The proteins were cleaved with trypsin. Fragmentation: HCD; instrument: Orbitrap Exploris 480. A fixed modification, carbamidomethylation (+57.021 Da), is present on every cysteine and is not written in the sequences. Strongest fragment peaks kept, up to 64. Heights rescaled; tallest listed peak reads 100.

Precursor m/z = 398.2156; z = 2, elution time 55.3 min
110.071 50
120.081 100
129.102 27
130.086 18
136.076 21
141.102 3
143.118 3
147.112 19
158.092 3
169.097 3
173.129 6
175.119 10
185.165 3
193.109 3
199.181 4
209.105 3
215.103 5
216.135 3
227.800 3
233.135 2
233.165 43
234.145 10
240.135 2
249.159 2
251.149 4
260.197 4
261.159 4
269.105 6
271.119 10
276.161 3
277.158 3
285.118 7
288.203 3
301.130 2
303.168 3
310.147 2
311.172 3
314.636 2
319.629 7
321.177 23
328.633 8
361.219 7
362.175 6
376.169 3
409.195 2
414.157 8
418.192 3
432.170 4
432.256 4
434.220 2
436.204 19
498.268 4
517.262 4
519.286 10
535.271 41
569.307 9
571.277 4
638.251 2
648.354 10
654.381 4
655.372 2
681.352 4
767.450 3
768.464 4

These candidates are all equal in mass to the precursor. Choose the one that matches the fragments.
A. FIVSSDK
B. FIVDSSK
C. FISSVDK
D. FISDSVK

Answer: B
Totals of matched b and y ions: 5 for A, 7 for B, 4 for C and 4 for D.

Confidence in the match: 0.99
Peak annotations: {"120.08": "imm F", "129.10": "y(1)-H2O", "130.09": "y(1)-NH3", "147.11": "y(1)", "215.10": "internal-VD", "216.14": "y(2)-H2O", "233.17": "a(2)", "234.15": "y(2)", "261.16": "b(2)", "303.17": "y(3)-H2O", "321.18": "y(3)", "418.19": "y(4)-H2O", "436.20": "y(4)", "517.26": "y(5)-H2O", "535.27": "y(5)", "648.35": "y(6)"}